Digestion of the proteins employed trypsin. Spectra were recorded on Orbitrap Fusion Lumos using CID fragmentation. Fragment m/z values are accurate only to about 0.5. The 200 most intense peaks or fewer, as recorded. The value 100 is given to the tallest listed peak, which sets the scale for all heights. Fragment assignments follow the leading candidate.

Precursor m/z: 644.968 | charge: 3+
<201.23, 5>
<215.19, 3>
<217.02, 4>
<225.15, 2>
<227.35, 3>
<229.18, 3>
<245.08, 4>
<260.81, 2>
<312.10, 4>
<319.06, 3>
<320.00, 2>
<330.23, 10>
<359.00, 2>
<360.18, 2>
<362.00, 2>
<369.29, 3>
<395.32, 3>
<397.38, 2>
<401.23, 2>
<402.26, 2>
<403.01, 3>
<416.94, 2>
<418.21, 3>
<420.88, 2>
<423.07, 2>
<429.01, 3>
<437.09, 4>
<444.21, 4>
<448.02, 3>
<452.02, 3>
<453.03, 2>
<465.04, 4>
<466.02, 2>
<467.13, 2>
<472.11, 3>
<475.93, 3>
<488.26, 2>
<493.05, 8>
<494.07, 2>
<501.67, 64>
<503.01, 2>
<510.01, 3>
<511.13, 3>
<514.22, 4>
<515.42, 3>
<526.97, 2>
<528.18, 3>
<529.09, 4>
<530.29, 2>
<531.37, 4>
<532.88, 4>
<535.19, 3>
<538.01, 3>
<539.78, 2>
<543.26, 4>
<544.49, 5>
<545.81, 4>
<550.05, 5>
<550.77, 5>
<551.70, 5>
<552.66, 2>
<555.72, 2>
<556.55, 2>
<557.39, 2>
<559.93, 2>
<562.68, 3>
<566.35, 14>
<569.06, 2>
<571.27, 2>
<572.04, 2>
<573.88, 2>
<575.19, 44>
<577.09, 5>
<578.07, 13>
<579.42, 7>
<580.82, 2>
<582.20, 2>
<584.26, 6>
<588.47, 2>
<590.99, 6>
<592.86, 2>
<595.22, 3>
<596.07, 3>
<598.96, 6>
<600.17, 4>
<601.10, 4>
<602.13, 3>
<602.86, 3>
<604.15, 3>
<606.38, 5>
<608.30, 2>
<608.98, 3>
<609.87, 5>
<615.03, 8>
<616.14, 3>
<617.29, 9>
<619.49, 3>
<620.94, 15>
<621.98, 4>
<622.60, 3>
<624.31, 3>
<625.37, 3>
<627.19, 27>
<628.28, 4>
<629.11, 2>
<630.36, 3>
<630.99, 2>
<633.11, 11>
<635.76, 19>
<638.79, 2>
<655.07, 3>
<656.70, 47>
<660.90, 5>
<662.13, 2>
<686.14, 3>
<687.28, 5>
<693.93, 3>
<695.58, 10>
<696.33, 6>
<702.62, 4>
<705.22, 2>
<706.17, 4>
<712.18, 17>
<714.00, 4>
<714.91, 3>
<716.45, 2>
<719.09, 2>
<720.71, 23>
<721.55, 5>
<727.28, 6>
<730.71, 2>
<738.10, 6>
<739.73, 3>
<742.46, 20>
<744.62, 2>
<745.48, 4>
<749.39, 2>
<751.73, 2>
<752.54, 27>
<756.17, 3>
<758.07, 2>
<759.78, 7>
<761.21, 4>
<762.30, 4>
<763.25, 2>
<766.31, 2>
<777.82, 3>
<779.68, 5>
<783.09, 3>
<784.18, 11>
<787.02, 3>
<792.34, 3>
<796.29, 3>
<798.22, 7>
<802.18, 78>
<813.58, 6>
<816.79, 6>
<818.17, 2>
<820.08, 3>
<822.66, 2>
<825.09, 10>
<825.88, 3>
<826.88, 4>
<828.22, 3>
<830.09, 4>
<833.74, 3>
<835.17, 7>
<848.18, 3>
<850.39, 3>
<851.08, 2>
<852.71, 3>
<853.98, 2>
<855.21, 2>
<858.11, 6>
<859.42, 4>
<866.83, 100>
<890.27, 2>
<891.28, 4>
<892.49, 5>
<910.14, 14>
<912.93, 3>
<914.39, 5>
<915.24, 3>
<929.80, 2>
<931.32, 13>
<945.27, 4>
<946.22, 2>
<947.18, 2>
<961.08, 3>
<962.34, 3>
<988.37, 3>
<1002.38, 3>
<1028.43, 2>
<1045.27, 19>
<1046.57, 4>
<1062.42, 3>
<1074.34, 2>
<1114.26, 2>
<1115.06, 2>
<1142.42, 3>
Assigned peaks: y8^2+ 501.67, y9^2+ +F 575.19, y11^2+ +QY 720.71, y12^2+ +Y 802.18, y13^2+ +E 866.83, y13^3+ 578.07, b3 +SLE 330.23, b6 +YQY 784.18, b7 +F 931.32, y9-H2O^2+ 566.35, b5 or y5 620.94, y10^2+ or b10^2+ 656.70, y11-NH3^2+ or y11-H2O^2+ 712.18
Plausible peptides:
  SLEYQYFPFHPEGYR (99%)
Mods: none
Elemental formula: C93H121N21O25
Matched intensity: 38%
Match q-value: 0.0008